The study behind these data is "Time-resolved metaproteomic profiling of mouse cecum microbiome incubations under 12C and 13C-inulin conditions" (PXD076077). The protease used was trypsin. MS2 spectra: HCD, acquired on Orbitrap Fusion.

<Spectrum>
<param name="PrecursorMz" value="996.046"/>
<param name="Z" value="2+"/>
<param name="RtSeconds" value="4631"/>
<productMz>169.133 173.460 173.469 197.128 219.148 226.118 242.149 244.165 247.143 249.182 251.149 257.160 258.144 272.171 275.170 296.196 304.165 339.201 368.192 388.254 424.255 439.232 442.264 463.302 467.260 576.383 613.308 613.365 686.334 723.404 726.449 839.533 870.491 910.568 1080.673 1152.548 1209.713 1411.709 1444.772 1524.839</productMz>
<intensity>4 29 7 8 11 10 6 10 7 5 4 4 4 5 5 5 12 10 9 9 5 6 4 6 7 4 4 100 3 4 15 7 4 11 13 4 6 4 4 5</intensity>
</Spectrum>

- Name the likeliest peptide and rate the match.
    VFGYSDLEGLALIPQLQK [secure]

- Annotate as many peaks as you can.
  219.15 -> a2, 226.12 -> internal-PQ, 242.15 -> internal-QL, 247.14 -> b2, 257.16 -> y2-H2O, 258.14 -> y2-NH3, 275.17 -> y2, 304.17 -> b3, 339.20 -> internal-IPQ, 388.25 -> y3, 467.26 -> internal-PQLQ, 613.37 -> y5, 726.45 -> y6, 839.53 -> y7, 910.57 -> y8, 1080.67 -> y10, 1152.55 -> b11, 1209.71 -> y11

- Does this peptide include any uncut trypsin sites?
  None.